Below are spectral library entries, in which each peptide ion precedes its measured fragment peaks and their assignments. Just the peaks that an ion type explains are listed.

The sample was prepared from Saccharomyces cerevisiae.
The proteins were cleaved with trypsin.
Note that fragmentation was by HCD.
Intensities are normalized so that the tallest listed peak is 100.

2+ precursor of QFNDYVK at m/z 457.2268
> Masse 101.071 Int. 13.8 = a1
> Masse 120.081 Int. 100.0 = imm(F)
> Masse 129.103 Int. 59.3 = y1-H2O
> Masse 130.087 Int. 35.7 = y1-NH3
> Masse 136.076 Int. 41.2 = imm(Y)
> Masse 147.113 Int. 61.4 = y1
> Masse 246.183 Int. 11.1 = y2
> Masse 259.110 Int. 4.4 = b2-NH3
> Masse 373.154 Int. 3.5 = b3-NH3
> Masse 393.144 Int. 10.6 = int(NDY)
> Masse 409.251 Int. 6.9 = y3
> Masse 448.223 Int. 12.9 = prec-H2O++
> Masse 487.203 Int. 15.0 = b4-H2O
> Masse 524.278 Int. 6.1 = y4
> Masse 621.294 Int. 9.4 = y5-NH3
> Masse 638.314 Int. 14.4 = y5
> Masse 650.263 Int. 12.3 = b5-H2O
> Masse 749.338 Int. 4.8 = b6-H2O
> Masse 785.376 Int. 4.3 = y6
Assignment confidence: 99%